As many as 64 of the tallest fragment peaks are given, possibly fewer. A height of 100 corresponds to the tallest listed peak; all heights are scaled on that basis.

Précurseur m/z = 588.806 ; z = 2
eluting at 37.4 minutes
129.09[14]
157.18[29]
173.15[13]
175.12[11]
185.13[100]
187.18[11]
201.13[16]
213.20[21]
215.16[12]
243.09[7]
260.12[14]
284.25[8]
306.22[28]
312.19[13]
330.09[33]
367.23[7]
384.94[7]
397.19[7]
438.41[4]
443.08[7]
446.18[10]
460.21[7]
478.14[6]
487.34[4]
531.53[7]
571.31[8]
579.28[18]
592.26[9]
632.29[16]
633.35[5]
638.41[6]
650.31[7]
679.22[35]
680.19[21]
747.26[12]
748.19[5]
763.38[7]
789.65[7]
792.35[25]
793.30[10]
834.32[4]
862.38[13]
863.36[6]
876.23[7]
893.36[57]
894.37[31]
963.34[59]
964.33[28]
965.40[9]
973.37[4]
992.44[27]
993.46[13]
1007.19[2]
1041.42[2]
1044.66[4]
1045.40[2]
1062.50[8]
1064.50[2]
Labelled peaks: y1+ = 175.12 | y2+ = 306.22 | y4+ = 478.14 | y5+ = 592.26 | y6+ = 679.22 | y7+ = 792.35 | y8+ = 893.36 | y9+ = 992.44 | b2+ = 185.13 | b3+ = 284.25 | y4-H2O+ = 460.21 | b4-H2O+ = 367.23 | a2+ or y1-H2O+ = 157.18 | y6+ isotope = 680.19 | y7+ isotope = 793.30 | y8+ isotope = 894.37 | y9+ isotope = 993.46
Leading candidate: ALVTLSNGDMR
P(correct): 0.99
Alternative assignments: -
Elemental formula: C48H85N15O17S
Calculated mass: 1175.5969 Da

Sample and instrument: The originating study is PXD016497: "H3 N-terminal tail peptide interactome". The sample comes from Xenopus laevis. Digest: trypsin. Instrument and fragmentation method: Orbitrap Fusion, HCD. Fragment tolerance: 0.5 m/z.